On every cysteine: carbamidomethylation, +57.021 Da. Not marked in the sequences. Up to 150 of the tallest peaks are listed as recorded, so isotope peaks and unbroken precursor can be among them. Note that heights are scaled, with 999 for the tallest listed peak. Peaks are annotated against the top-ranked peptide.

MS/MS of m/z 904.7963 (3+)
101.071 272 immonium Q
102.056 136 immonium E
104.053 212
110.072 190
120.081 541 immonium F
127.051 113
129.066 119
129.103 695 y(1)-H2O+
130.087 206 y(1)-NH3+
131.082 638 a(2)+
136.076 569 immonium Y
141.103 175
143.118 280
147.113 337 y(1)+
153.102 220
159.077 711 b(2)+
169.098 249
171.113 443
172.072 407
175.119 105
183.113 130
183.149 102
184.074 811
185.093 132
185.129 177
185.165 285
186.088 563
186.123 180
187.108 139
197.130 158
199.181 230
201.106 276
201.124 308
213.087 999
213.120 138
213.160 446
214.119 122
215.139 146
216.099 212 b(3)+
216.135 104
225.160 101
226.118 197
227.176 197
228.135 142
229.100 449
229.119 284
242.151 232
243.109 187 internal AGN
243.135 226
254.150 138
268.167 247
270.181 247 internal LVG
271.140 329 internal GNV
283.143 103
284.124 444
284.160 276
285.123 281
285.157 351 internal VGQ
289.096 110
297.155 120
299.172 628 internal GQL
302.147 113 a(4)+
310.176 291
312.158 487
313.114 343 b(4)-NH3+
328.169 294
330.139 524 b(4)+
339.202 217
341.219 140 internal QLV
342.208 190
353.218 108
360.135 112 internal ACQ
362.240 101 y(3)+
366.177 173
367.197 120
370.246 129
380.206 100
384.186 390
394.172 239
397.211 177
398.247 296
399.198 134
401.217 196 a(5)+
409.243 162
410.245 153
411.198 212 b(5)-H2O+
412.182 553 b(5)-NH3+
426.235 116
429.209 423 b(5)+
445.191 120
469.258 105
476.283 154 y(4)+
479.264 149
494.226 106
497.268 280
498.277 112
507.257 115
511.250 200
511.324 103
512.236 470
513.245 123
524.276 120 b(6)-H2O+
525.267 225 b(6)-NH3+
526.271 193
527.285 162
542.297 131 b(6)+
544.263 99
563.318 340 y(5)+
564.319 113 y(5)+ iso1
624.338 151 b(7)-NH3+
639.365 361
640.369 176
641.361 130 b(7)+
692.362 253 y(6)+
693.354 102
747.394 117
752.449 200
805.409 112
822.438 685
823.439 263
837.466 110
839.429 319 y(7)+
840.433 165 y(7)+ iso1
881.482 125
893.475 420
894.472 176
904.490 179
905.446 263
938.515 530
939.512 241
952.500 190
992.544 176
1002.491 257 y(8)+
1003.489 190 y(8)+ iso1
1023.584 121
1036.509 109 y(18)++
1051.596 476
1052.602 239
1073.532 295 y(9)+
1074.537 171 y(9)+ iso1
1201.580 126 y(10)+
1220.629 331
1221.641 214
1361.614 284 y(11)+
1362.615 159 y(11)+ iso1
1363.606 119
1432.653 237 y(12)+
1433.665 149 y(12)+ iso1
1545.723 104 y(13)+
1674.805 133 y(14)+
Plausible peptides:
1) SAGNVLVGQLVELACQAYFESNSKK, confident
Mods: only the fixed ones | Elemental formula: C118H190N32O39S | Calculated mass: 2711.3589 Da | Bond coverage: 19 of 24 | Source protein: Tetratricopeptide repeat and J domain-containing co-chaperone DNJ1 (NCU02424, Q7S4D5) | Residues: 303-327 | Organism: Neurospora crassa | Neutral mass: 2711.367 Da | Order taken from the database: S1-A2, G8-V11, S23-K24

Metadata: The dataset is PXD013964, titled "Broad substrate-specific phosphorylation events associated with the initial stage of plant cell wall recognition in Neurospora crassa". Species of origin: Neurospora crassa. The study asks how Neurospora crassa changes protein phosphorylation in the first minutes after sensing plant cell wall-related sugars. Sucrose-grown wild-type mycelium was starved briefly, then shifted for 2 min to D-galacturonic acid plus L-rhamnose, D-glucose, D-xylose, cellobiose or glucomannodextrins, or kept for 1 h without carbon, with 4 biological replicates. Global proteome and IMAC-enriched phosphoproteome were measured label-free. The digest was prepared with trypsin. The mass spectrometer used for acquisition was Q Exactive.